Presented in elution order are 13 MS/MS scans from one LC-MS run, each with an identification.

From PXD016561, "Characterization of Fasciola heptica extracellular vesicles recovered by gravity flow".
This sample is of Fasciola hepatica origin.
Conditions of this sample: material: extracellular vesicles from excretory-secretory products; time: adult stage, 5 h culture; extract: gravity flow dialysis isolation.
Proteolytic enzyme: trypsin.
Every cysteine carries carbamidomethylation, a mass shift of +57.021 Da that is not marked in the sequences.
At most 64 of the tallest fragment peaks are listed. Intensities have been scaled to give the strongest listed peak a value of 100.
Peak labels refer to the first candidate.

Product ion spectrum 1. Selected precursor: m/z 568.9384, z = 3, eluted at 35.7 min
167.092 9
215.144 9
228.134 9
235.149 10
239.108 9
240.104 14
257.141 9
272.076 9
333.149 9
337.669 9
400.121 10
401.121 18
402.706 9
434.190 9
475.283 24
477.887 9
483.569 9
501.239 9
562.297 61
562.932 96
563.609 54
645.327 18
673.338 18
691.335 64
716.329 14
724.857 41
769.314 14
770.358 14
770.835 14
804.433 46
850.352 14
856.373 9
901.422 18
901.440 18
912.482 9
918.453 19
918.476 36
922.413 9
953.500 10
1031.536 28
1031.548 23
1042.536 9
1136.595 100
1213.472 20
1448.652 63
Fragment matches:
562.297  y5
691.335  y6
804.433  y7
402.706  y7++
918.453  y8
1031.548  y9
1448.652  y12
724.857  y12++
673.338  y6-H2O
901.440  y8-NH3
716.329  y12-NH3++
400.121  b3-NH3
770.835  b13-H2O++
562.932  precursor-H2O+++
228.134  LN internal
Candidate: QQCEQLNLESGRDK
Estimated confidence: 90%
Other possibilities: n/a

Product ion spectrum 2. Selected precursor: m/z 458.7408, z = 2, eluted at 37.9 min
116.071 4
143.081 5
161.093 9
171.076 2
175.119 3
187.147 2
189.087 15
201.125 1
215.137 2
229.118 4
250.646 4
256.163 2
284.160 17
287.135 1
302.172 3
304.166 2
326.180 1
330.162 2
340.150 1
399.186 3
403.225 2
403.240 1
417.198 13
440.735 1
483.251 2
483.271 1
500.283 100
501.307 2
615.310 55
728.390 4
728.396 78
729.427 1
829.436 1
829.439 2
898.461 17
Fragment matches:
175.119  y1
304.166  y2
500.283  y4
250.646  y4++
615.310  y5
728.396  y6
829.439  y7
189.087  b2
302.172  b3
417.198  b4
287.135  y2-NH3
171.076  b2-H2O
284.160  b3-H2O
399.186  b4-H2O
161.093  a2
201.125  LD-CO internal
215.137  TL internal
229.118  LD internal
Candidate: STLDPVER
Estimated confidence: 99%
Other possibilities: n/a

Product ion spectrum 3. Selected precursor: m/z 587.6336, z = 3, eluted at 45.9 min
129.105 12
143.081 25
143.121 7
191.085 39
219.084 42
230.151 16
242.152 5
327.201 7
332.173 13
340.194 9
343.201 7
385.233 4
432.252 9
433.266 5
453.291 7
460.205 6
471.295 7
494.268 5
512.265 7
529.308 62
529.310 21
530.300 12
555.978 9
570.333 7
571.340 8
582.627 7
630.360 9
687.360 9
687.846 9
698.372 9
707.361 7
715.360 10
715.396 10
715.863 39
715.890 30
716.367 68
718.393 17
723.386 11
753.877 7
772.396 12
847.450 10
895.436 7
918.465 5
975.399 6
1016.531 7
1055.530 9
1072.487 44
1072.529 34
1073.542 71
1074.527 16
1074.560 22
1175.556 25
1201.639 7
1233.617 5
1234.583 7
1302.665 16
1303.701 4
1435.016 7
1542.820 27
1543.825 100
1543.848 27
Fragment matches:
432.252  y4
529.308  y5
630.360  y6
1072.529  y10
715.360  y14++
1542.820  y15
219.084  b2
191.085  a2
242.152  LGA internal
327.201  TKP internal
343.201  LGAT internal
Candidate: SMLGATKPEESTPGSLR
Estimated confidence: 90%
Other possibilities: n/a

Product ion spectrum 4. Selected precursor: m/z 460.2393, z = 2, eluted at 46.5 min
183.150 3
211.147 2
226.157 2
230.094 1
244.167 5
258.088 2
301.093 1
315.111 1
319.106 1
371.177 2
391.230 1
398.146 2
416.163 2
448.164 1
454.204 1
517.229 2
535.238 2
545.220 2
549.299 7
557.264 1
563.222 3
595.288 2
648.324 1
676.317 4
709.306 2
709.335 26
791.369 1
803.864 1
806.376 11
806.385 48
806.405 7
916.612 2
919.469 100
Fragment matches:
244.167  y2
391.230  y3
549.299  y5
709.335  y6
806.385  y7
211.147  b2
371.177  b3
676.317  b6
226.157  y2-H2O
183.150  a2
648.324  a6
919.469  precursor
315.111  PCG internal
319.106  CGT internal
416.163  PCGT internal
Candidate: LPCGTFPK
Estimated confidence: 99%
Other possibilities: n/a

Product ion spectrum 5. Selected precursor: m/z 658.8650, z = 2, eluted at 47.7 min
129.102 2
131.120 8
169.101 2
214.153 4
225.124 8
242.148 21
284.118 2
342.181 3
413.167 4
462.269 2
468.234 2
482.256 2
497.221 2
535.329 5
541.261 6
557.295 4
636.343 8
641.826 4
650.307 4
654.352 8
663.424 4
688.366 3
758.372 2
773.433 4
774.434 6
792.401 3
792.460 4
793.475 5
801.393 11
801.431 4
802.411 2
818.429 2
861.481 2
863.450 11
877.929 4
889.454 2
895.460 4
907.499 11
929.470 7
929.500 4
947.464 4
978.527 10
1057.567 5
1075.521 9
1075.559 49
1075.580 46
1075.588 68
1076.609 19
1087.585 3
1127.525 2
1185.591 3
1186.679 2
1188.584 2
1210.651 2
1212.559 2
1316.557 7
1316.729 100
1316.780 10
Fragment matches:
535.329  y4
663.424  y5
792.460  y6
907.499  y7
978.527  y8
1075.580  y9
242.148  b2
129.102  y1-H2O
1057.567  y9-H2O
225.124  b2-NH3
214.153  a2
1316.729  precursor
413.167  PADE internal
541.261  PADEK internal
Candidate: IQPADEKLFQK
Estimated confidence: 99%
Other possibilities: n/a

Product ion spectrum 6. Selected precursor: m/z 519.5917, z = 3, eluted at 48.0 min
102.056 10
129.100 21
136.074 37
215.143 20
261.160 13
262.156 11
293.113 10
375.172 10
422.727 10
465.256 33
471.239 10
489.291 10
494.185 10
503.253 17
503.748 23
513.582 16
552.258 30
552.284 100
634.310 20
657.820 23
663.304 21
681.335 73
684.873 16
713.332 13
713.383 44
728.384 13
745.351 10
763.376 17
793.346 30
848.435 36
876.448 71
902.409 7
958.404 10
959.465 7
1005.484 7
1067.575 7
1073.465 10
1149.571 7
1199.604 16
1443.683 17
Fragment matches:
261.160  y2
465.256  y4
552.284  y5
681.335  y6
1073.465  y10
657.820  y12++
1443.683  y13
713.383  b7
876.448  b8
1005.484  b9
503.253  b9++
1149.571  b11
663.304  y6-H2O
713.332  y13-H2O++
215.143  a2
513.582  precursor-H2O+++
293.113  YE internal
102.056  imm E
136.074  imm Y
Candidate: LEKLDGGYESGFNK
Estimated confidence: 99%
Other possibilities: n/a

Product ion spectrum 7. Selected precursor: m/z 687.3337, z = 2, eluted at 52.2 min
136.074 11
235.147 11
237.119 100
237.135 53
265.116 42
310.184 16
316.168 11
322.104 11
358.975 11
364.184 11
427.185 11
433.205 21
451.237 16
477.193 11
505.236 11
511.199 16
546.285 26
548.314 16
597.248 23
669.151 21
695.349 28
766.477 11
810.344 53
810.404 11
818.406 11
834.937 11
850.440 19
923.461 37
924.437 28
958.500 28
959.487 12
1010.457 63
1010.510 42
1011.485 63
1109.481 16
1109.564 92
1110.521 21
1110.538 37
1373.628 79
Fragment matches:
310.184  y2
695.349  y5
923.461  y7
1010.510  y8
1109.564  y9
265.116  b2
364.184  b3
433.205  b4-H2O
546.285  b5-H2O
237.119  a2
136.074  imm Y
Candidate: TYVSLDEQQYK
Estimated confidence: 90%
Other possibilities: n/a

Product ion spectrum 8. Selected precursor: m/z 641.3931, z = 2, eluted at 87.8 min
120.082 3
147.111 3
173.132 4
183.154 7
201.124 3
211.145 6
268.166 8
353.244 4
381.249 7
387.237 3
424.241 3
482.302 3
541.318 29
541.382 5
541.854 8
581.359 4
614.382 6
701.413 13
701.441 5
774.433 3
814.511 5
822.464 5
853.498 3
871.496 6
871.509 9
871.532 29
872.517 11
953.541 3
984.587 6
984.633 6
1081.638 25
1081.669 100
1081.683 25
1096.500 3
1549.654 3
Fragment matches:
147.111  y1
614.382  y6
701.413  y7
814.511  y8
871.532  y9
984.587  y10
1081.669  y11
201.124  b2
581.359  b6
822.464  b9
853.498  y9-H2O
268.166  PLG internal
381.249  PLGI internal
Candidate: TVPLGISGPTVLK
Estimated confidence: 99%
Other possibilities: n/a

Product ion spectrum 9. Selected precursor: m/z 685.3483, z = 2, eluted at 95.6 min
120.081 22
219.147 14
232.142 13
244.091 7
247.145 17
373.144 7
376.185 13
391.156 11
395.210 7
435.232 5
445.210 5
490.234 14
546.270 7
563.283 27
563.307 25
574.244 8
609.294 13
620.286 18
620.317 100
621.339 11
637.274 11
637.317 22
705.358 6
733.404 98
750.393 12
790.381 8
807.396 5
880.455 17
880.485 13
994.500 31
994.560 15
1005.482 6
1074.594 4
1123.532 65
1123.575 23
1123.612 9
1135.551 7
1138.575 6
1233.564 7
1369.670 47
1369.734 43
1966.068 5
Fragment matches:
232.142  y2
395.210  y3
563.283  y5
620.317  y6
733.404  y7
880.455  y8
994.500  y9
1123.532  y10
247.145  b2
376.185  b3
490.234  b4
750.393  b6
807.396  b7
1138.575  b10
546.270  y5-NH3
790.381  b7-NH3
219.147  a2
120.081  imm F
Candidate: FVENFLGPAYGR
Estimated confidence: 99%
Other possibilities: n/a

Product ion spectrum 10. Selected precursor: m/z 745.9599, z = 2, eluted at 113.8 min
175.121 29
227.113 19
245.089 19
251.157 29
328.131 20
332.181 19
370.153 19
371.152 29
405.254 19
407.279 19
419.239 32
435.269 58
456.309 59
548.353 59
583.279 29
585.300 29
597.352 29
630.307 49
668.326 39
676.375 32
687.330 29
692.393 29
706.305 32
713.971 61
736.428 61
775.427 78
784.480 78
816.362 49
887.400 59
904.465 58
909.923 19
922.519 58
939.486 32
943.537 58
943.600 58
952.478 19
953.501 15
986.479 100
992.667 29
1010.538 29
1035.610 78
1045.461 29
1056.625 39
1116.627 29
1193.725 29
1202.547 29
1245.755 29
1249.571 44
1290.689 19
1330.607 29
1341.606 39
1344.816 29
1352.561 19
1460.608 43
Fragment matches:
1193.725  y10
597.352  y10++
435.269  b4
548.353  b5
922.519  b8
1035.610  b9
1245.755  b11
1344.816  b12
407.279  a4
Candidate: LALHILNM(ox)LPIVK
Estimated confidence: 99%
Other possibilities: n/a

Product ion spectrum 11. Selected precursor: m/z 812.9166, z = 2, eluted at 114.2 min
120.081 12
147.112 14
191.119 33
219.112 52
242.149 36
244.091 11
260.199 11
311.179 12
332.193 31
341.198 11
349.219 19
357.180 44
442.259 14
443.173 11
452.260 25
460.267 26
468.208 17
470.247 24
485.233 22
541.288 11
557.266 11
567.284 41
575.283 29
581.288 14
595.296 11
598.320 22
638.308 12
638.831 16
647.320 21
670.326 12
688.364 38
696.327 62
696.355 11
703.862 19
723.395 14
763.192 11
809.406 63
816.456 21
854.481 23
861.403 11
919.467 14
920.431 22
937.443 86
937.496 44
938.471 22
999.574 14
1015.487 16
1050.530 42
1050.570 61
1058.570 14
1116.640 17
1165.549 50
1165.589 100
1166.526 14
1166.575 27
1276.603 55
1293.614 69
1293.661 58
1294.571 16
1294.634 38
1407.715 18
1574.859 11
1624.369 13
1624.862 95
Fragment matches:
147.112  y1
567.284  y5
696.327  y6
809.406  y7
1050.530  y9
1165.589  y10
1293.614  y11
647.320  y11++
703.862  y12++
219.112  b2
332.193  b3
575.283  b5
688.364  b6
1058.570  b9
919.467  y8-H2O
920.431  y8-NH3
1276.603  y11-NH3
638.308  y11-H2O++
557.266  b5-H2O
191.119  a2
242.149  IQ internal
244.091  QD internal
357.180  IQD internal
485.233  QDIQ internal
120.081  imm F
Candidate: FAIQDIQIEDFSAK
Estimated confidence: 99%
Other possibilities: n/a

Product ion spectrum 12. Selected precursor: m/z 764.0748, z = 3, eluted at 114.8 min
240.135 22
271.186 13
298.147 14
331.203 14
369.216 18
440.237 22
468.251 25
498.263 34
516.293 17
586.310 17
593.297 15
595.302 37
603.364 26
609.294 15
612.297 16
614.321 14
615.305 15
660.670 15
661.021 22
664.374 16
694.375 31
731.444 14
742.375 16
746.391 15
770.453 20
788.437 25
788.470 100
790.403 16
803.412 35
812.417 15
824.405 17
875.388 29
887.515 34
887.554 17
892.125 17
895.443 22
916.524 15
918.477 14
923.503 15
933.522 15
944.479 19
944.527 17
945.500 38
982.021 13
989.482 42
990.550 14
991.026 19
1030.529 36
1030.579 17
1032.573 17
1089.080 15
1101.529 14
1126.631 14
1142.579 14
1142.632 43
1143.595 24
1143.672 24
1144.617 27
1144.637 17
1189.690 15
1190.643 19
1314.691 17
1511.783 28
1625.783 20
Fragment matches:
731.444  y6
788.470  y7
887.515  y8
614.321  b5
875.388  b7
770.453  y7-H2O
240.135  b2-H2O
Candidate: KEDQIM(ox)NILNSTVGQTITLR
Estimated confidence: 90%
Other possibilities: n/a

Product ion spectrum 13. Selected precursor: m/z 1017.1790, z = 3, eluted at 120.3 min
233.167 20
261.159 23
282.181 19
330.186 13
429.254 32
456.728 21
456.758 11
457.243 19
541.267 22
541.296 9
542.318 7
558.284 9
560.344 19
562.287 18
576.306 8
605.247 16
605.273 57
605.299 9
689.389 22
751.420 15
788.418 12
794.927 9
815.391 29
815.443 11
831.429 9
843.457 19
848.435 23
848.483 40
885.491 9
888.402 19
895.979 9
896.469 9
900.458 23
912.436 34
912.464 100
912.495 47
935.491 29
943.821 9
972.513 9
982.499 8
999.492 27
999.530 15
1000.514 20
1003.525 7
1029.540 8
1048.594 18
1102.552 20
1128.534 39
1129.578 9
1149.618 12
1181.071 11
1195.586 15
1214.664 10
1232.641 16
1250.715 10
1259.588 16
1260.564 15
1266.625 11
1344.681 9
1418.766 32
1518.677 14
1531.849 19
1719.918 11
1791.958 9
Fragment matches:
605.273  y5
912.464  y8
456.728  y8++
999.492  y9
1128.534  y10
1259.588  y11
1518.677  y14
1181.071  y22++
261.159  b2
560.344  b5
689.389  b6
1149.618  b10
1418.766  b13
1531.849  b14
1719.918  b16
935.491  y9-CH4SO
1195.586  y11-CH4SO
1266.625  y12-CH4SO
330.186  b3-H2O
429.254  b4-H2O
1232.641  b11-H2O
233.167  a2
282.181  PAI internal
562.287  PVYTT internal
Candidate: FISVIEPVYTTPAIGMAMESPPLPDM(ox)AR
Estimated confidence: 90%
Other possibilities: n/a